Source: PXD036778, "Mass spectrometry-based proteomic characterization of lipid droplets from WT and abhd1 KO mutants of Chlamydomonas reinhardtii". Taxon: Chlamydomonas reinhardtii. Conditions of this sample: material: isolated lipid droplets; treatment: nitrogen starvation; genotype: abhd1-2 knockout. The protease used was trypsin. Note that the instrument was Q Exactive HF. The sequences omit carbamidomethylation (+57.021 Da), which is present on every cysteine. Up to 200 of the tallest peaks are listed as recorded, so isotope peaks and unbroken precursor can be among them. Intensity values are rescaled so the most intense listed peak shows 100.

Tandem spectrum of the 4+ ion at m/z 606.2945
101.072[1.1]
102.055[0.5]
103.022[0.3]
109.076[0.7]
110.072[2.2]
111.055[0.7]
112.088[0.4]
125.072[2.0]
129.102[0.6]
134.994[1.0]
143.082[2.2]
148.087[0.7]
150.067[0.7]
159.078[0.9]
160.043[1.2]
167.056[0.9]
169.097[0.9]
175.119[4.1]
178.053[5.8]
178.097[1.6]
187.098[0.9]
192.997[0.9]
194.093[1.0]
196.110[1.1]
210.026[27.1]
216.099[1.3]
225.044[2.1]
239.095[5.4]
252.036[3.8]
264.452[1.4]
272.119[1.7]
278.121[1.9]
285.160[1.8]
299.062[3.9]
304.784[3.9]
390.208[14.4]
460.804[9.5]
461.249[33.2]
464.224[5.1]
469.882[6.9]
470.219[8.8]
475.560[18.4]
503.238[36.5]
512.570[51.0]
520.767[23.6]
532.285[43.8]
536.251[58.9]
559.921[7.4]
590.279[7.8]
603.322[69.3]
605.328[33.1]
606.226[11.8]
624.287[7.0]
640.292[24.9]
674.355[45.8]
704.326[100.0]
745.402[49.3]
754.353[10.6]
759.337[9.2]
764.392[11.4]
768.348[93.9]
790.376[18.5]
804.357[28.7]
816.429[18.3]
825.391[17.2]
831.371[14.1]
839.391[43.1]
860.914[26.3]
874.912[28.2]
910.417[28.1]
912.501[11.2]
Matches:
#1 EREQEGHRQEQQAAAAAAASQR	firm
Modified residues: none | Chemical formula: C95H156N38O37 | Calculated mass: 2421.1494 Da | Error: -0.2 ppm | Share of listed intensity explained: 71% | Backbone bonds with an ion: 11 of 21 | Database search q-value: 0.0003 | Species: Chlamydomonas reinhardtii | Residues the ladder does not order: E1-E10, S20-Q21
Fragment ions: b11²⁺ (704.326) | b12²⁺ (768.348) | y6 (603.322) | b13³⁺ (536.251) | b12³⁺ (512.570) | y8 (745.402) | y7 (674.355) | y5 (532.285) | b14²⁺ (839.391) | b8-NH3²⁺ (503.238) | y4 (461.249) | b15²⁺ (874.912) | b16²⁺ (910.417) | b10²⁺ (640.292) | y9 (816.429) | y3 (390.208) | b12-H2O²⁺ (759.337) | b11³⁺ 13C (470.219) | b14³⁺ (559.921) | b11³⁺ (469.882) | y1 (175.119) | internal-AA (143.082) | immonium H (110.072) | internal-SQ (216.099) | immonium Q (101.072) | internal-AS (159.078) | y3-NH3²⁺ (187.098) | a1 (102.055) | immonium R-NH3 (112.088)